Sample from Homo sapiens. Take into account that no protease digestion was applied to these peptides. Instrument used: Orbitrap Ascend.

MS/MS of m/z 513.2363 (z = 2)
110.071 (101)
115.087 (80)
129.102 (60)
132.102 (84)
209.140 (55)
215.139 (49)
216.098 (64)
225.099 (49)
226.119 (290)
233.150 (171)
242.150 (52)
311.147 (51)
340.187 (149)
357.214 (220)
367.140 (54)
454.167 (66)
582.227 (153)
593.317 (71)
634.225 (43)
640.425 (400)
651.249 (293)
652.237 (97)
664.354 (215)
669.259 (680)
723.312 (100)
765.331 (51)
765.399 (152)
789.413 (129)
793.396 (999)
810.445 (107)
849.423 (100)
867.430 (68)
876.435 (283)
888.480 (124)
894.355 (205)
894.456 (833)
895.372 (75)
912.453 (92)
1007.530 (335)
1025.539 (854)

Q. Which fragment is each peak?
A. 110.071 (imm H); 132.102 (y1+); 225.099 (b2+); 242.150 (y2-H2O+); 311.147 (a3+); 340.187 (y3-NH3+); 357.214 (y3+); 454.167 (b4+); 582.227 (b5+); 651.249 (b6-H2O+); 652.237 (b6-NH3+); 669.259 (b6+)

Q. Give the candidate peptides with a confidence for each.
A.
1. HSNDQSPQI - 0.99
Likely interfering peptide: HVRAEAETL [z=2] - 233.150 (y2+); 593.317 (b5+); 664.354 (b6+); 789.413 (y7+); 793.396 (b7+); 888.480 (y8+)